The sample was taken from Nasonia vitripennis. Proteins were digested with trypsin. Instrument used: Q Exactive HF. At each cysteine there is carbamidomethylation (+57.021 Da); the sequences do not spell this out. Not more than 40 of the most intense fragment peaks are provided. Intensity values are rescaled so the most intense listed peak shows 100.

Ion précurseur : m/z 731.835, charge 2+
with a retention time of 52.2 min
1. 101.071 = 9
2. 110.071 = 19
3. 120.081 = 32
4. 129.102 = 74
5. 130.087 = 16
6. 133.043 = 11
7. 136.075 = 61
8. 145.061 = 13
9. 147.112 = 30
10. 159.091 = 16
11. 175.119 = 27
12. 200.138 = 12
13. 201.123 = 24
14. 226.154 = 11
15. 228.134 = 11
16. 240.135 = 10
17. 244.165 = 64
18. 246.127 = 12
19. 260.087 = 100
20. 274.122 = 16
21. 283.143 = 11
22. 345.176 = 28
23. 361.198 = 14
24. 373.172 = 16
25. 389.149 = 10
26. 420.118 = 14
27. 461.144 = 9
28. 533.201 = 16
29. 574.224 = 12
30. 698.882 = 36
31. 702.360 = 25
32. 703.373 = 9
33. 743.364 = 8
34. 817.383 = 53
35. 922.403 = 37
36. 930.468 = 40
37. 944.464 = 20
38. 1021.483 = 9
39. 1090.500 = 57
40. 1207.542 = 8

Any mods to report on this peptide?
No, none.

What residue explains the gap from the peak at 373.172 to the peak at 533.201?
Gap: 160.029 | Match: cysteine (C) with carbamidomethylation | Residue mass: 160.031

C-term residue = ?
Lysine (K)

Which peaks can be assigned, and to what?
147.112: y1 | 244.165: y2 | 702.360: y6 | 817.383: y7 | 930.468: y8 | 1090.500: y9 | 145.061: b2 | 260.087: b3 | 373.172: b4 | 533.201: b5 | 129.102: y1-H2O | 130.087: y1-NH3 | 226.154: y2-H2O | 345.176: a4 | 246.127: IC-CO internal | 274.122: IC internal | 389.149: DIC internal | 461.144: DGQC internal | 101.071: imm Q | 133.043: imm C(cam)

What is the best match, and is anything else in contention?
SGDICIDGQCIPK
Certainty: near certain
Lower-ranked matches: none found

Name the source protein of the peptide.
Follistatin-like domain-containing protein (100302002, A0A7M6URK7), residues 100 to 112.